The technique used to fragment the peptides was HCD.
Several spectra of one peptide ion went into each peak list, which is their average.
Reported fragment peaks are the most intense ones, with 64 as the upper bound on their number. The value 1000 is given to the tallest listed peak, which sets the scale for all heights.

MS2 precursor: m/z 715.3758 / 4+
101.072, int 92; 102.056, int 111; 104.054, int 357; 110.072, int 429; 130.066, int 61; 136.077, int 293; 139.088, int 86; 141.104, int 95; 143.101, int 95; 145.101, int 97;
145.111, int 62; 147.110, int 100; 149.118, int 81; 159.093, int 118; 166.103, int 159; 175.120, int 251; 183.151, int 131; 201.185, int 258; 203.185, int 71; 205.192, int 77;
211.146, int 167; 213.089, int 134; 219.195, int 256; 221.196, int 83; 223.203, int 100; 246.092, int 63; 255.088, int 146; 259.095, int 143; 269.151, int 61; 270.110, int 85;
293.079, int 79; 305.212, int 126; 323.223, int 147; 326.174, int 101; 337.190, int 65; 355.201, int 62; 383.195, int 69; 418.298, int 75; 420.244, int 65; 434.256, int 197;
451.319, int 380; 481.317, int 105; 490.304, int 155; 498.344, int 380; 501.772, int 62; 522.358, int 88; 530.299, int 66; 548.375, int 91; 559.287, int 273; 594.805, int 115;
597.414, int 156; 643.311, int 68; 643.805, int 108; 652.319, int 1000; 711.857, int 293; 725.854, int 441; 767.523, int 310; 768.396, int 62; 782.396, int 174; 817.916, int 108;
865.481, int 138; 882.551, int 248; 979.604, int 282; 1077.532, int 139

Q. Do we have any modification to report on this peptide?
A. Modified: yes (an iTRAQ 8-plex tag on the N-terminus and deamidation on N16).

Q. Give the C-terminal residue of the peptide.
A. Arginine, R.

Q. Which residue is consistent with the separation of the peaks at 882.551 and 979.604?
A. The match is proline (P): gap 97.053, residue mass 97.053.

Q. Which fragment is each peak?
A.
y1: 175.120
y4: 498.344
y5: 597.414
y7: 767.523
y8: 882.551
y9: 979.604
y9^2: 490.304
b1: 434.256
b5: 865.481
b6^2: 501.772
b7^2: 559.287
b8^2: 594.805
b9^2: 652.319
b10^2: 725.854
b11^2: 782.396
b12^2: 817.916
y4-NH3: 481.317
b9-H2O^2: 643.311
b9-NH3^2: 643.805
internal-PL-CO: 183.151
internal-PL: 211.146
internal-PN[+0.9840]: 213.089
internal-MN: 246.092
internal-PN[+0.9840]G: 270.110
internal-PN[+0.9840]GL: 383.195
imm. E: 102.056
imm. M: 104.054
imm. H: 110.072
cleaved tag: 305.212

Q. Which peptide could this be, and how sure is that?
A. [+304.2054]-EFGINHDADFLAMNPN[+0.9840]GLVPLLR (prob. 99%)

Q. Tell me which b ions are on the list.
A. b1, b5, b6, b7, b8, b9, b10, b11 and b12.

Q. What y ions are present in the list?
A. y1, y4, y5, y7, y8 and y9.

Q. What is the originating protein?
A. Glutathione S-transferase GstB (gstB, P0ACA7), residues 35 to 57.

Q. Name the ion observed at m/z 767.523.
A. It is y7 at m/z 767.523: the last 7 residues (GLVPLLR), charge 1+.